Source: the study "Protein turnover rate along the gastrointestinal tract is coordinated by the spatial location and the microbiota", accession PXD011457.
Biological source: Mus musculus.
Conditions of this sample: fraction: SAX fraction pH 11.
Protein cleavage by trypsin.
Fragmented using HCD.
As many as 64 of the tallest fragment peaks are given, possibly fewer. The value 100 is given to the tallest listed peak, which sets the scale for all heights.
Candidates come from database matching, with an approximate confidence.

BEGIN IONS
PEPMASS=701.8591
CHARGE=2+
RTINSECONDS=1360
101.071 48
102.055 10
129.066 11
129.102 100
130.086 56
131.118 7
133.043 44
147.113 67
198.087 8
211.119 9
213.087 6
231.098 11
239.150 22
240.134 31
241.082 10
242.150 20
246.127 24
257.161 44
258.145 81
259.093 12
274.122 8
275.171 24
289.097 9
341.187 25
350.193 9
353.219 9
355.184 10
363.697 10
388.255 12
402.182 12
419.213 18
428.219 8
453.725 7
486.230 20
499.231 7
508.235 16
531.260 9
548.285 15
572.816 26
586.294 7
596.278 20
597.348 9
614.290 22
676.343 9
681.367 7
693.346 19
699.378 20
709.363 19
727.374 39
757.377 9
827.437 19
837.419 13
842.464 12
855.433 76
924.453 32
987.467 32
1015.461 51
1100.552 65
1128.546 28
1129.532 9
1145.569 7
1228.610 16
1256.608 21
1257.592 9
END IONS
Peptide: EEARQIQC(cam)LQK 99%
Molecular formula: C57H99N19O20S | Calculated mass: 1401.7034 Da | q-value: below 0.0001 | Protein's organism: Mus musculus | Order not shown by the fragments: A3-R4
Assignments: 147.113 is y1, 275.171 is y2, 388.255 is y3, 548.285 is y4, 676.343 is y5, 572.816 is y9 2+, 259.093 is b2, 486.230 is b4, 614.290 is b5, 727.374 is b6, 855.433 is b7, 428.219 is b7 2+, 1015.461 is b8, 508.235 is b8 2+, 1128.546 is b9, 1256.608 is b10, 129.102 is y1-H2O, 130.086 is y1-NH3, 257.161 is y2-H2O, 258.145 is y2-NH3, 531.260 is y4-NH3, 241.082 is b2-H2O, 596.278 is b5-H2O, 709.363 is b6-H2O, 355.184 is b6-H2O 2+, 837.419 is b7-H2O, 419.213 is b7-H2O 2+, 499.231 is b8-H2O 2+, 102.055 is a1, 231.098 is a2, 586.294 is a5, 699.378 is a6, 827.437 is a7, 987.467 is a8, 1100.552 is a9, 1228.610 is a10, 693.346 is precursor-NH3 2+, 242.150 is internal QI, 246.127 is internal C(cam)L-CO, 274.122 is internal C(cam)L, 289.097 is internal QC(cam), 402.182 is internal IQC(cam), 101.071 is immonium Q, 133.043 is immonium C(cam)